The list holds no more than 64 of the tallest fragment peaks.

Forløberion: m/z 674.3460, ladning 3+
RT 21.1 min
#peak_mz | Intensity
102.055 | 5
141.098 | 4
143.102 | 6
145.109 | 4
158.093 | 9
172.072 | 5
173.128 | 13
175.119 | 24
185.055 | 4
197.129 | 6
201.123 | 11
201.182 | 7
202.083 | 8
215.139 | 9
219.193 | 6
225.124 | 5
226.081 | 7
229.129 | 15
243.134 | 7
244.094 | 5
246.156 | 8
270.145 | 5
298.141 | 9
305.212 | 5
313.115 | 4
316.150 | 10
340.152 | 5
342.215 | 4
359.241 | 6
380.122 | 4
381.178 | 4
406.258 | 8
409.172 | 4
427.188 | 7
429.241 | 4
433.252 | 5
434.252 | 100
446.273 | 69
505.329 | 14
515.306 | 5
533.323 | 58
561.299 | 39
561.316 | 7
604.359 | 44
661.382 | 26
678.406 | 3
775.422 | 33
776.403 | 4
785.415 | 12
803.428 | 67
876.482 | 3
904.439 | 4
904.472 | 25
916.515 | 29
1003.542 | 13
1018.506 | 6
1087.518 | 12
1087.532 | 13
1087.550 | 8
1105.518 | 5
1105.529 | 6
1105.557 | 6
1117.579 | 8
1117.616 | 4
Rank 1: [+304.2054]-EVAGNENSLEIDSLAR - almost certain
PTMs: an iTRAQ 8-plex tag on the N-terminus
Elemental formula: C77[13C]7H141N24[15N]O32
Monoisotopic mass: 2020.0380 Da
Precursor mass error: -10.8 ppm
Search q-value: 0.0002
Measured neutral mass: 2020.016 Da
Residues whose order the peaks leave open: E10-I11
Fragment matches: y1 175.119, y2 246.156, y3 359.241, y4 446.273, y5 561.299, y7 803.428, y8 916.515, y9 1003.542, y10 1117.579, b1 434.252, b2 533.323, b3 604.359, b4 661.382, b5 775.422, b6 904.472, b7 1018.506, b8 1105.529, y1-NH3 158.093, y2-NH3 229.129, y3-NH3 342.215, y4-NH3 429.241, y7-H2O 785.415, b2-H2O 515.306, b8-H2O 1087.532, a1 406.258, a2 505.329, int. GN 172.072, int. SL-CO 173.128, int. SL 201.123, int. NS 202.083, int. LE-CO 215.139, int. LE-H2O 225.124, int. NE-H2O 226.081, int. LE 243.134, int. NE 244.094, int. IDS-H2O 298.141, int. IDS 316.150, immonium E 102.055, intact tag 305.212

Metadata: The sample was taken from Arachis hypogaea. Conditions of this sample: run type: fraction series; material: shell; extract: high-pH reversed-phase peptide fraction; itraq channels: mixed treatment conditions. Protein digestion was performed with trypsin. The measurements were made on TripleTOF 5600.